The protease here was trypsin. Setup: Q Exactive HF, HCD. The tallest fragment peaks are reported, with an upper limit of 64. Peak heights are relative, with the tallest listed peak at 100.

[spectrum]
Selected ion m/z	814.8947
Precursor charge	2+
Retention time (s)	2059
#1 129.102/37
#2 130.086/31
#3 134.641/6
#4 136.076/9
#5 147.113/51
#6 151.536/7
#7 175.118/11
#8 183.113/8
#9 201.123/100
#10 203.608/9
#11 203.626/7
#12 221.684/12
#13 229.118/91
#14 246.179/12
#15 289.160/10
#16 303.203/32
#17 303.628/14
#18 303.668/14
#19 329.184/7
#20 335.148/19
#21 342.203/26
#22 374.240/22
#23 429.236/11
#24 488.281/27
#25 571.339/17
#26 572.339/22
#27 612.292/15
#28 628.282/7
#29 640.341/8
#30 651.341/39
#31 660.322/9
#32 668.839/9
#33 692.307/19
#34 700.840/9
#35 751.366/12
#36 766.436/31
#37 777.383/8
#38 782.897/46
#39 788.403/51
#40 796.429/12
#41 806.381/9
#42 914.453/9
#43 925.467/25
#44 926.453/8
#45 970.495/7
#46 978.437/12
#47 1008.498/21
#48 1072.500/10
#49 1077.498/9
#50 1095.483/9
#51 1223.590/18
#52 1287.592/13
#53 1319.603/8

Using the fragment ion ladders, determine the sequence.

For the precursor at m/z 814.8947 in charge state 2+, the neutral mass is 1627.775 Da.

y series (read from the C-terminus; start 19.018, water plus a proton):
y1 147.113: +128.095 = K
y2 246.179: +99.066 = V
y3 303.203: +57.024 = G
y4 374.240: +71.037 = A
y5 488.281: +114.041 = N
y6 651.341: +163.060 = Y
y7 788.403: +137.062 = H
y8 925.467: +137.064 = H
y9 1072.500: +147.033 = M(+15.99)
y11 1287.592: +215.092 = a gap that could be N + T, or Q + S
Taking the last y ion from MH+ leaves 341.19 = an unread stretch

Stepping through the b ions from the N-terminus, beginning from a proton (1.007):
b2 229.118: +228.111 = a gap that could be D + L/I, or E + V, or M + P
b3 342.203: +113.085 = L/I
b4 429.236: +87.033 = S
b? 978.437: +549.201 = an unread stretch

Given the precursor mass, the b ion at 429.236 and the y ion at 1072.500 break bonds that are 128.05 apart: Q

Together the steps give {228.111}LSQM[+15.9949]HHYNAGVK, with each open stretch written as its mass. Mass does not tell L from I, so L stands for either.

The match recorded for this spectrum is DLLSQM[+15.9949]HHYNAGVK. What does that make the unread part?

The gap of 228.111 is DL, calculated 228.111.
Its calculated mass is 1627.778 Da, and the precursor gives 1627.775.

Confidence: 99%
Matched peaks:
ion	m/z
y1-H2O	129.10
y1-NH3	130.09
Imm-Y	136.08
y1	147.11
a2	201.12
b2	229.12
y2	246.18
y3	303.20
internal LSQ	329.18
b3	342.20
y4	374.24
b4	429.24
y5	488.28
b10(2+)	628.28
y6	651.34
y12-CH4SO(2+)	668.84
b12(2+)	692.31
y12(2+)	700.84
b7-CH4SO	777.38
precursor-CH4SO(2+)	782.90
y7	788.40
precursor-NH3(2+)	806.38
b8-CH4SO	914.45
y8	925.47
b8	978.44
y9-CH4SO	1008.50
y9	1072.50
y11-CH4SO	1223.59
y11	1287.59
b12-CH4SO	1319.60